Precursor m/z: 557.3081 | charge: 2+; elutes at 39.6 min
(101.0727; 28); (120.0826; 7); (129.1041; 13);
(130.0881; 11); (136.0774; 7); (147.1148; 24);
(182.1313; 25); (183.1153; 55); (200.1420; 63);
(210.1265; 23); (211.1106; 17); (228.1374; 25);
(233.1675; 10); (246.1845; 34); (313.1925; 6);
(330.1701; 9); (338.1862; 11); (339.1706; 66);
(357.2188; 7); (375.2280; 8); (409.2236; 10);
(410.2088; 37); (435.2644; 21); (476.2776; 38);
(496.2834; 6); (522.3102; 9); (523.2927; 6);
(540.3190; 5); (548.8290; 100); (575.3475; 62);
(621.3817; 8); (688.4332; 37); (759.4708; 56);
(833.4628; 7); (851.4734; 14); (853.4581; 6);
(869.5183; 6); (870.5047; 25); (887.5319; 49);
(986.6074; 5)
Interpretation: LFETLEHPK - 0.90
Modified residues: none
Elemental formula: C52H80N12O15
Calculated monoisotopic mass: 1112.5866 Da
Error: +13.5 ppm
Intensity explained: 6%
Bond coverage: 2 of 8
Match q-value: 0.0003
Residues the ladder does not order: L1-F2, E3-P8
What each peak is: 147.1148 = y1 | 853.4581 = y7 | 130.0881 = y1-NH3 | 233.1675 = a2 | 120.0826 = F immonium

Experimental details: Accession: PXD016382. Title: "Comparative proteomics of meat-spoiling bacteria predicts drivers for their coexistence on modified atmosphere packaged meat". Sample conditions: material: bacterial cells; medium: meat simulation medium; time: exponential growth phase. Digestion was done with trypsin. Acquisition: HCD on Q Exactive HF-X.